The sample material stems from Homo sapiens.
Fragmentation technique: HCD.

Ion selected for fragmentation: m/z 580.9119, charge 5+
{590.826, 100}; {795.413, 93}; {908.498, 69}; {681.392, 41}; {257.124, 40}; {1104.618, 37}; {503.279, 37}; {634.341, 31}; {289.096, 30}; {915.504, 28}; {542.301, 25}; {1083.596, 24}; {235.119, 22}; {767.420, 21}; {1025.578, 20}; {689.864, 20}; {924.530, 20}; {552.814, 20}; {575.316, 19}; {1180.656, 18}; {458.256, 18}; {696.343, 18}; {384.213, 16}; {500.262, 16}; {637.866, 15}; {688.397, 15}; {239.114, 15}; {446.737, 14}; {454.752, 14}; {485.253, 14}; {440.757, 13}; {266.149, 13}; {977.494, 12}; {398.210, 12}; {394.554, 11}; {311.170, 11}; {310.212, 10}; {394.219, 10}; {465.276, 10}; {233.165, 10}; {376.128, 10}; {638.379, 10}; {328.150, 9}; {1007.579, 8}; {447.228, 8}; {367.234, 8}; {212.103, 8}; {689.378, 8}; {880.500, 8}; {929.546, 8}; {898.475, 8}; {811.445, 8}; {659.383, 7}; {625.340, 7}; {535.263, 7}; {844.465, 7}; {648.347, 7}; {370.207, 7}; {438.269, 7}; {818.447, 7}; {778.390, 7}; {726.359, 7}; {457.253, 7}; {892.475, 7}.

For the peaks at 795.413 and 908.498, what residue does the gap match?
A residue mass of 113.084, that of leucine or isoleucine (L/I), matches the observed gap of 113.085.

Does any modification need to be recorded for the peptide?
Yes, modified as follows: carbamidomethylation on C14.

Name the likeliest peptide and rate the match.
IFSHPNVLPVLGAC[+57.0215]QSPPAPHPTLITH
Certainty: high
Other contenders: none in contention

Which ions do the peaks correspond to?
* 212.103 = int. PN
* 233.165 = a2
* 235.119 = int. HP
* 239.114 = y2-H2O
* 257.124 = y2
* 266.149 = int. PPA
* 289.096 = int. C[+57.0215]Q
* 310.212 = int. VLP
* 311.170 = int. PNV
* 367.234 = int. PVLG
* 370.207 = y3
* 376.128 = int. C[+57.0215]QS
* 394.219 = y11³⁺
* 394.554 = y11³⁺ iso1
* 398.210 = b7²⁺
* 438.269 = int. PVLGA
* 454.752 = b8²⁺
* 457.253 = a4
* 458.256 = y8²⁺
* 465.276 = y4-H2O
* 485.253 = b4
* 500.262 = int. PPAPH
* 503.279 = b9²⁺
* 542.301 = y10²⁺
* 552.814 = b10²⁺
* 590.826 = y11²⁺
* 625.340 = y12-H2O²⁺
* 634.341 = y12²⁺
* 637.866 = b12²⁺
* 659.383 = int. PHPTLI
* 681.392 = y6
* 689.864 = y13-NH3²⁺
* 696.343 = b6
* 767.420 = a7
* 778.390 = y14²⁺
* 795.413 = b7
* 818.447 = y7
* 880.500 = a8
* 908.498 = b8
* 915.504 = y8
* 1083.596 = y10
* 1104.618 = b10
* 1180.656 = y11

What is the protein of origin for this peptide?
Scaffold protein ILK (ILK, Q13418), residues 244 to 270.

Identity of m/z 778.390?
The signal at m/z 778.390 corresponds to y14²⁺, namely the last 14 residues (CQSPPAPHPTLITH), charge 2+.

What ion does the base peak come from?
m/z 590.826 is assigned as y11²⁺, that is, the last 11 residues (PPAPHPTLITH), charge 2+.

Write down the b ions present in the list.
b4, b6, b7, b8, b9, b10 and b12.